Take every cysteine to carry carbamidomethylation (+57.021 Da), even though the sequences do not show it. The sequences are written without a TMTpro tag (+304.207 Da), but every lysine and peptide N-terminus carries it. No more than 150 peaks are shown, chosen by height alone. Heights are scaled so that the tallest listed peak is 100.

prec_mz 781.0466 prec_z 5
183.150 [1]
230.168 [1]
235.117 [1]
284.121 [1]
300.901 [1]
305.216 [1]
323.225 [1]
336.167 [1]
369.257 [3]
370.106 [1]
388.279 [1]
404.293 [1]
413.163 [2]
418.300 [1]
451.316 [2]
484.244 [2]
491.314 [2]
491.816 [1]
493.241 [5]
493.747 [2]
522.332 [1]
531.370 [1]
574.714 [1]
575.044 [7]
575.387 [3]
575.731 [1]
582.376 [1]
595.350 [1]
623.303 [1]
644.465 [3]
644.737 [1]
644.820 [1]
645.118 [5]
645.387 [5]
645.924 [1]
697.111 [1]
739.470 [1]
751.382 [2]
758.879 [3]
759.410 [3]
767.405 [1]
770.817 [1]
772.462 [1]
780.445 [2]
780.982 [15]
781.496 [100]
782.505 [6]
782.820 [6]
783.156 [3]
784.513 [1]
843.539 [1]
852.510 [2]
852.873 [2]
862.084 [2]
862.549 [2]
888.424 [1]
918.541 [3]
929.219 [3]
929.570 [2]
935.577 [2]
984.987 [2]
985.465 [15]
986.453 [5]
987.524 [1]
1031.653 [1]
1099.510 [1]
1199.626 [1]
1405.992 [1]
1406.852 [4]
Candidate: KPFPLVKPLPGEEPLFTIPHTQEAFR
Confidence: highly likely
Runners-up: none close
Mods: only the fixed ones | Elemental formula: C167[13C]21H293N37[15N]6O45 | Calculated mass: 3900.2487 Da | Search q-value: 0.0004 | Protein: Tyrosine-protein kinase BAZ1B (BAZ1B, Q9UIG0) | Protein's organism: Homo sapiens | Observed mass: 3900.197 Da
Annotated peaks: internal-PGE (284.121); b(1)^2 (369.257); internal-PGEE (413.163); y(8)-H2O^2 (484.244); b(3)^2 (491.314); b(3)^2 13C (491.816); y(8)^2 (493.241); y(8)^2 13C (493.747); b(7)^3 (575.044); b(6)^2 (645.924); b(12)^3 (739.470); y(6) (751.382); b(15)^3 (852.510); b(7)^2 (862.084); y(7) (888.424); y(17)^2 (984.987); y(8) (985.465); y(10) (1199.626)

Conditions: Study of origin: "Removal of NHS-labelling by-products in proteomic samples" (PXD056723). Species in the dataset: Homo sapiens and Bos taurus. Recorded for this sample: strain: Expi293; material: cell line tryptic peptides; treatment: Tris quench. Protein cleavage by trypsin. Mass spectrometer: Orbitrap Ascend. Fragmentation method: HCD.